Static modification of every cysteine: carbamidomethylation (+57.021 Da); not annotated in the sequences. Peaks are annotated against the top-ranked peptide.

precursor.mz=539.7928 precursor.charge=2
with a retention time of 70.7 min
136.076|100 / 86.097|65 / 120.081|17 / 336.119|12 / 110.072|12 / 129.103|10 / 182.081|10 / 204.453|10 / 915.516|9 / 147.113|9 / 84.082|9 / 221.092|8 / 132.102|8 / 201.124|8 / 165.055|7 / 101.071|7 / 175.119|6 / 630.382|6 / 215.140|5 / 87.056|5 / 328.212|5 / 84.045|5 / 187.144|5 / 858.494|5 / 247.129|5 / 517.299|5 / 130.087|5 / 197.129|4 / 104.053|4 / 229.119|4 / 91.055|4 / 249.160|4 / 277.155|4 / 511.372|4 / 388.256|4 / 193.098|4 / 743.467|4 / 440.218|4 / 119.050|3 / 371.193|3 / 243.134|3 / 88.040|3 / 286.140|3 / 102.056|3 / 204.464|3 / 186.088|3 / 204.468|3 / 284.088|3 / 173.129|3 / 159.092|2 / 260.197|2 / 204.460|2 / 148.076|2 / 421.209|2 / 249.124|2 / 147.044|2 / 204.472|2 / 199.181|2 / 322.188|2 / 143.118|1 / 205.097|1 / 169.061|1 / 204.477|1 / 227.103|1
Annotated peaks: y1 (147.113), y2 (260.197), y3 (388.256), y4 (517.299), y5 (630.382), y6 (743.467), y7 (858.494), y8 (915.516), b2 (221.092), b3 (336.119), y1-H2O (129.103), y1-NH3 (130.087), a2 (193.098), internal DL-CO (201.124), internal LE-CO (215.140), internal DL (229.119), internal LE (243.134), internal GDL (286.140), internal LEQ (371.193), immonium E-H2O (84.045), immonium K-NH3 (84.082), immonium L/I (86.097), immonium D (88.040), immonium Q (101.071), immonium E (102.056), immonium Y (136.076)
Matches:
#1 YGDLLEQLK [99%]
Formula: C49H79N11O16 | Calculated mass: 1077.5706 Da | Error: +0.4 ppm | Share of listed intensity explained: 65% | Cleavages seen: 8 of 8 | Observed mass: 1077.571 Da | Stretches of unproven order: none

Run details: Protease: trypsin. MS used: Q Exactive.